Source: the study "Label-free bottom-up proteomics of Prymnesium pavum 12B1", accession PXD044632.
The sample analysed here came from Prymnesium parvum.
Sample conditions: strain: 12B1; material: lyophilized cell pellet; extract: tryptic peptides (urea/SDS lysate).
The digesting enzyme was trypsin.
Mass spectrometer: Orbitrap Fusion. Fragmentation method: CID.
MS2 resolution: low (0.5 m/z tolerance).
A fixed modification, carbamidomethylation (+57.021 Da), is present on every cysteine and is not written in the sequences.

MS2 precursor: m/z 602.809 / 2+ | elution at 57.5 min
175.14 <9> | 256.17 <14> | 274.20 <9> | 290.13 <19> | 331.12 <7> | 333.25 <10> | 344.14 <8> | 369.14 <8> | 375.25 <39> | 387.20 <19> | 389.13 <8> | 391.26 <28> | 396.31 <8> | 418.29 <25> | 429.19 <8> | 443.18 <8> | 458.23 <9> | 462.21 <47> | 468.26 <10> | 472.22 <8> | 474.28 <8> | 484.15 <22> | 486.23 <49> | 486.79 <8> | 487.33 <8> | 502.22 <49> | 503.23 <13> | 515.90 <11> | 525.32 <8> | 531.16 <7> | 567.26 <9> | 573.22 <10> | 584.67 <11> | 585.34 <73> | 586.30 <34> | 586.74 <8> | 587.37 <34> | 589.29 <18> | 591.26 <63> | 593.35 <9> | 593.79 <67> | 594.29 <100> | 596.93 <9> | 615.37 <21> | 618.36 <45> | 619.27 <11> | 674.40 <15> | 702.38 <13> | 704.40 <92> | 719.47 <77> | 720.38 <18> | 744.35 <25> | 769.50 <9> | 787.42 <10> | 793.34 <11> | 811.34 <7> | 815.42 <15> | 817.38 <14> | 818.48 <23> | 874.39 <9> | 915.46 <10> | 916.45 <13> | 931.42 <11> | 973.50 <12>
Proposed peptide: SSVTQIDLADR
Confidence in the match: highly likely, 95%
Other contenders: none close
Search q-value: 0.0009
Order not fixed by the main ion series: L8-A9, D10-R11
Fragment ions: y2+ at 290.13; y4+ at 474.28; y5+ at 589.29; y6+ at 702.38; y8+ at 931.42; y9++ at 515.90; b3+ at 274.20; b4+ at 375.25; b9+ at 915.46; y3-NH3+ at 344.14; b3-H2O+ at 256.17; b5-NH3+ at 486.23; y1+ or b2+ at 175.14; precursor-H2O++ at 594.29